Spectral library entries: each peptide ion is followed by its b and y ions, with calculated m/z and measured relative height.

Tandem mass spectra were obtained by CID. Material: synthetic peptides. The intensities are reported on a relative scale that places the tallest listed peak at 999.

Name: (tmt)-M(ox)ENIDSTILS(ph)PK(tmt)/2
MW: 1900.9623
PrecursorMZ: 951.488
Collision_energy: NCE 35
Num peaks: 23
376.276 278 y1
377.206 72 b1
473.328 927 y2
506.248 62 b2
585.304 21 y8^2+
620.291 62 b3
640.327 21 y3
698.868 21 y10^2+
733.375 72 b4
753.411 41 y4
848.402 999 b5
866.495 278 y5
935.434 103 b6
967.543 10 y6
1036.482 93 b7
1054.575 154 y7
1149.566 124 b8
1169.602 41 y8
1262.650 93 b9
1396.729 10 y10
1429.648 51 b10
1525.771 31 y11
1526.701 31 b11

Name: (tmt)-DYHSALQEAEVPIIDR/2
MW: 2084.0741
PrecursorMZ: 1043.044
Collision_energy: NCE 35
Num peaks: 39
345.197 536 b1
403.230 122 y3
508.260 268 b2
516.314 24 y4
521.282 171 y9^2+
585.312 49 y10^2+
587.291 73 b8^2+
613.367 999 y5
622.809 195 b9^2+
641.854 49 y11^2+
645.319 512 b3
677.372 24 y12^2+
687.330 244 b10^2+
712.435 828 y6
732.351 366 b4
736.865 171 b11^2+
785.391 268 b12^2+
789.418 97 y14^2+
803.389 585 b5
841.478 463 y7
870.949 414 y15^2+
898.475 146 b14^2+
912.515 926 y8
916.473 439 b6
955.989 122 b15^2+
1044.531 97 b7
1169.616 414 y10
1173.574 463 b8
1244.611 341 b9
1282.700 536 y11
1353.737 609 y12
1373.653 682 b10
1440.769 731 y13
1472.722 926 b11
1569.775 24 b12
1577.828 609 y14
1682.859 97 b13
1740.891 414 y15
1910.970 512 b15

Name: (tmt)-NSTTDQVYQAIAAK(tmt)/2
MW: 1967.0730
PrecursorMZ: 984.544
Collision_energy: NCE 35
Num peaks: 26
344.213 60 b1
376.276 210 y1
431.245 50 b2
447.313 230 y2
518.350 380 y3
532.293 70 b3
631.434 200 y4
633.341 80 b4
702.471 240 y5
748.367 999 b5
812.941 30 y13^2+
830.530 160 y6
876.426 360 b6
993.593 300 y7
1092.661 130 y8
1138.558 180 b8
1220.720 639 y9
1266.616 210 b9
1335.747 90 y10
1337.653 250 b10
1436.795 90 y11
1450.738 300 b11
1521.775 180 b12
1537.842 60 y12
1592.812 140 b13
1624.874 80 y13

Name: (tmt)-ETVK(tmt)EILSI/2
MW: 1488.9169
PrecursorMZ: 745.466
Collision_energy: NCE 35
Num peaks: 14
445.302 10 y4
515.839 10 y7^2+
523.318 360 b5^2+
559.329 30 b3
566.363 190 y8^2+
579.860 909 b6^2+
636.402 999 b7^2+
679.918 210 b8^2+
916.587 20 b4
931.603 60 y6
1030.671 30 y7
1045.629 30 b5
1131.719 70 y8
1158.714 20 b6

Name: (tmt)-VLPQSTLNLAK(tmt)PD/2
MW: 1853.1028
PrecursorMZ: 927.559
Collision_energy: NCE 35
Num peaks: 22
329.239 80 b1
442.323 150 b2
588.355 30 y3
659.393 50 y4
667.434 30 b4
706.901 10 y11^2+
754.466 30 b5
763.443 20 y12^2+
772.477 40 y5
812.514 999 b11^2+
855.514 30 b6
861.040 150 b12^2+
886.520 50 y6
968.598 20 b7
999.604 30 y7
1082.641 40 b8
1100.651 20 y8
1187.683 30 y9
1195.725 50 b9
1266.762 70 b10
1412.795 200 y11
1525.879 40 y12

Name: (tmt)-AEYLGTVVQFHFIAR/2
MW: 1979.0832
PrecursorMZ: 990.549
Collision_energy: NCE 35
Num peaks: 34
301.207 80 b1
359.240 40 y3
430.250 519 b2
506.309 60 y4
593.313 559 b3
637.854 10 y11^2+
643.367 170 y5
694.396 30 y12^2+
706.397 430 b4
737.898 220 b11^2+
763.419 280 b5
775.928 10 y13^2+
790.436 240 y6
811.432 310 b12^2+
840.449 30 y14^2+
864.466 260 b6
867.974 210 b13^2+
903.493 160 b14^2+
918.494 330 y7
963.535 300 b7
1017.563 450 y8
1062.603 300 b8
1116.631 290 y9
1190.662 270 b9
1217.679 220 y10
1274.700 999 y11
1337.730 220 b10
1387.784 440 y12
1474.789 70 b11
1550.848 330 y13
1621.858 30 b12
1679.890 170 y14
1734.942 40 b13
1805.979 120 b14

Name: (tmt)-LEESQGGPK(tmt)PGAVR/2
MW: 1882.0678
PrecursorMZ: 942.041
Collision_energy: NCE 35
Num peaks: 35
343.254 197 b1
345.224 13 y3
402.246 26 y4
472.297 486 b2
477.308 13 y7^2+
499.299 920 y5
505.819 39 y8^2+
534.330 66 y9^2+
598.359 53 y10^2+
601.339 605 b3
641.875 513 y11^2+
688.371 223 b4
692.895 276 b9^2+
706.396 539 y12^2+
769.933 105 b11^2+
770.918 184 y13^2+
805.451 394 b12^2+
816.430 552 b5
854.985 526 b13^2+
856.557 145 y6
873.452 408 b6
930.473 210 b7
953.609 421 y7
1010.631 421 y8
1027.526 39 b8
1067.652 868 y9
1195.711 276 y10
1282.743 973 y11
1384.784 999 b9
1411.786 486 y12
1481.836 26 b10
1538.858 53 b11
1540.828 579 y13
1609.895 131 b12
1708.963 631 b13

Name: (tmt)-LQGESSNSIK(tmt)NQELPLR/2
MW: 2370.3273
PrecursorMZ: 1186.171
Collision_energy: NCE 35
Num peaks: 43
343.254 70 b1
385.256 160 y3
471.313 200 b2
498.340 440 y4
528.334 90 b3
613.875 20 y8^2+
627.382 50 y5
657.377 310 b4
670.417 40 y9^2+
713.933 40 y10^2+
744.409 110 b5
751.933 50 b10^2+
755.441 150 y6
770.954 30 y11^2+
808.954 20 b11^2+
814.470 80 y12^2+
831.441 90 b6
857.986 999 y13^2+
869.484 270 y7
872.983 100 b12^2+
922.507 50 y14^2+
937.505 370 b13^2+
945.484 180 b7
951.018 140 y15^2+
994.047 539 b14^2+
1015.047 230 y16^2+
1032.516 170 b8
1042.573 100 b15^2+
1099.115 450 b16^2+
1145.600 350 b9
1226.742 330 y8
1339.826 110 y9
1426.858 210 y10
1502.858 310 b10
1540.901 170 y11
1616.901 210 b11
1627.933 170 y12
1714.965 440 y13
1744.959 120 b12
1844.007 40 y14
1874.002 539 b13
1901.029 290 y15
1987.086 400 b14

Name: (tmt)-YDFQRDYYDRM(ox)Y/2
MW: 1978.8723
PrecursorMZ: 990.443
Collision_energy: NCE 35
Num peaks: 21
393.234 26 b1
485.218 333 y3
508.260 435 b2
527.761 13 b6^2+
600.245 13 y4
655.329 38 b3
736.817 166 y10^2+
748.338 154 b9^2+
763.308 13 y5
783.387 38 b4
794.330 38 y11^2+
826.389 205 b10^2+
899.906 115 b11^2+
926.371 423 y6
939.489 115 b5
1041.398 77 y7
1054.516 794 b6
1217.579 26 b7
1380.642 26 b8
1472.626 141 y10
1495.669 999 b9

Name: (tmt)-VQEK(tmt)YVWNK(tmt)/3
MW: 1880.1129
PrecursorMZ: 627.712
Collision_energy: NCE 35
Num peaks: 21
329.239 90 b1
376.276 180 y1
388.237 10 y4^2+
457.297 60 b2
469.768 10 y5^2+
472.302 180 b4^2+
490.319 280 y2
553.834 529 b5^2+
586.340 140 b3
603.368 999 b6^2+
648.397 180 y6^2+
676.398 470 y3
696.408 230 b7^2+
712.919 110 y7^2+
753.429 160 b8^2+
775.466 150 y4
776.948 529 y8^2+
938.530 60 y5
1106.661 20 b5
1205.729 20 b6
1391.809 20 b7

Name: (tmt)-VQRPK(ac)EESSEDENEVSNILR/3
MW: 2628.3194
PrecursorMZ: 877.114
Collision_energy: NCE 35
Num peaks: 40
288.203 20 y2
301.685 30 y5^2+
329.239 30 b1
401.287 30 y3
440.782 20 b5^2+
457.297 40 b2
505.303 60 b6^2+
515.330 30 y4
569.825 140 b7^2+
602.362 150 y5
613.398 100 b3
656.857 30 b9^2+
701.430 210 y6
702.834 80 y12^2+
710.451 40 b4
721.378 240 b10^2+
778.891 999 b11^2+
810.871 10 y14^2+
830.473 100 y7
843.413 190 b12^2+
900.434 90 b13^2+
944.516 150 y8
964.955 310 b14^2+
1009.599 30 b6
1014.490 140 b15^2+
1058.006 50 b16^2+
1073.559 370 y9
1115.027 200 b17^2+
1138.642 20 b7
1151.051 50 y19^2+
1171.569 130 b18^2+
1188.585 100 y10
1225.674 10 b8
1228.111 120 b19^2+
1317.628 30 y11
1404.660 90 y12
1441.748 20 b10
1491.692 30 y13
1556.775 30 b11
1620.735 30 y14

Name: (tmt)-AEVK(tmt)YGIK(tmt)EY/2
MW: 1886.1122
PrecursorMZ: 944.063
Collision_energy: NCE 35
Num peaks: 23
301.207 30 b1
430.250 180 b2
501.279 30 y6^2+
525.323 10 b5^2+
529.318 90 b3
553.834 20 b6^2+
610.376 30 b7^2+
668.382 270 y3
679.908 80 y7^2+
729.442 370 y8^2+
781.466 90 y4
789.005 759 b8^2+
793.963 220 y9^2+
838.487 380 y5
853.526 999 b9^2+
886.576 390 b4
1001.551 370 y6
1049.640 240 b5
1106.661 170 b6
1219.745 220 b7
1358.808 220 y7
1457.877 130 y8
1586.919 80 y9

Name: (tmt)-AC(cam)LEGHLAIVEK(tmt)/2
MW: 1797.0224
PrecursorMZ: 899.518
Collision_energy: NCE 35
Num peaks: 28
301.207 120 b1
376.276 879 y1
449.226 120 b6^2+
461.238 370 b2
505.318 859 y2
541.287 110 b8^2+
548.340 30 y8^2+
574.322 280 b3
597.829 130 b9^2+
604.387 989 y3
647.363 10 b10^2+
703.365 989 b4
711.884 60 b11^2+
717.471 649 y4
749.418 180 y11^2+
760.386 569 b5
788.508 999 y5
901.592 40 y6
1010.529 649 b7
1038.651 300 y7
1081.566 679 b8
1095.672 749 y8
1194.650 619 b9
1224.715 260 y9
1293.719 350 b10
1337.799 120 y10
1422.761 280 b11
1497.830 110 y11

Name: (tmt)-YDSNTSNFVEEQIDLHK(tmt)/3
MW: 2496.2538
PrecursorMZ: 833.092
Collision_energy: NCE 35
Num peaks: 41
257.171 80 y2^2+
313.713 150 y3^2+
371.226 70 y4^2+
376.276 599 y1
393.234 20 b1
427.768 80 y5^2+
491.798 60 y6^2+
508.260 260 b2
513.335 859 y2
556.319 90 y7^2+
595.292 50 b3
620.840 140 y8^2+
626.419 440 y3
670.375 60 y9^2+
709.335 170 b4
741.446 999 y4
743.909 80 y10^2+
800.930 40 y11^2+
810.383 200 b5
844.446 20 y12^2+
854.530 360 y5
894.970 30 y13^2+
897.415 200 b6
951.992 20 y14^2+
982.588 140 y6
995.508 250 y15^2+
1011.458 450 b7
1053.021 80 y16^2+
1061.500 380 b16^2+
1111.631 170 y7
1158.526 450 b8
1240.673 260 y8
1257.595 490 b9
1339.742 60 y9
1386.637 220 b10
1486.810 10 y10
1515.680 140 b11
1643.739 60 b12
1756.823 50 b13
1871.850 70 b14
1984.934 60 b15